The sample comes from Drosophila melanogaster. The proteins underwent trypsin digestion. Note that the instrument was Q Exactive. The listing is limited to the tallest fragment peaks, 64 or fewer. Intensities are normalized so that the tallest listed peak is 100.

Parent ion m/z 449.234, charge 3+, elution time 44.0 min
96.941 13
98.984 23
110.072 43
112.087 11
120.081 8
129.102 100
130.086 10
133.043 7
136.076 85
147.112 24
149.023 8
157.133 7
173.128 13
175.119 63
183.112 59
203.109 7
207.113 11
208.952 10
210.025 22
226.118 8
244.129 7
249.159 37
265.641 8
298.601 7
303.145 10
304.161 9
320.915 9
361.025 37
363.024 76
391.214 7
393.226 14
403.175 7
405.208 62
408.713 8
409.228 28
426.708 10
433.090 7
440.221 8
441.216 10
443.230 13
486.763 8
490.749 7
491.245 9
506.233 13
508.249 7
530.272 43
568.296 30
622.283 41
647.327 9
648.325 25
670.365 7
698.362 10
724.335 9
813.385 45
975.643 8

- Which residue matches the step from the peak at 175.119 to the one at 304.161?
  Observed 129.042, residue mass 129.043, matched to glutamate (E).

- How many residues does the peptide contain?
  Residues: 11.

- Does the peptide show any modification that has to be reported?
  Yes; cyclisation to pyroglutamate on the N-terminus.

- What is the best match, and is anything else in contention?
  * [-17.0265]-QVYRPADKTER (0.99)

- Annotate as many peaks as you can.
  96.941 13 n/a
98.984 23 n/a
110.072 43 n/a
112.087 11 R-NH3 immonium
120.081 8 n/a
129.102 100 n/a
130.086 10 n/a
133.043 7 n/a
136.076 85 Y immonium
147.112 24 n/a
149.023 8 n/a
157.133 7 n/a
173.128 13 n/a
175.119 63 y1
183.112 59 a2
203.109 7 y3^2+
207.113 11 n/a
208.952 10 n/a
210.025 22 n/a
226.118 8 n/a
244.129 7 int. DK
249.159 37 n/a
265.641 8 b4^2+
298.601 7 n/a
303.145 10 n/a
304.161 9 y2
320.915 9 n/a
361.025 37 n/a
363.024 76 n/a
391.214 7 n/a
393.226 14 n/a
403.175 7 n/a
405.208 62 y3
408.713 8 y7^2+
409.228 28 n/a
426.708 10 n/a
433.090 7 n/a
440.221 8 int. RPAD
441.216 10 n/a
443.230 13 parent-H2O^3+
486.763 8 y8^2+
490.749 7 n/a
491.245 9 n/a
506.233 13 n/a
508.249 7 n/a
530.272 43 b4
568.296 30 y9^2+
622.283 41 n/a
647.327 9 n/a
648.325 25 y5
670.365 7 a6
698.362 10 b6
724.335 9 n/a
813.385 45 b7
975.643 8 n/a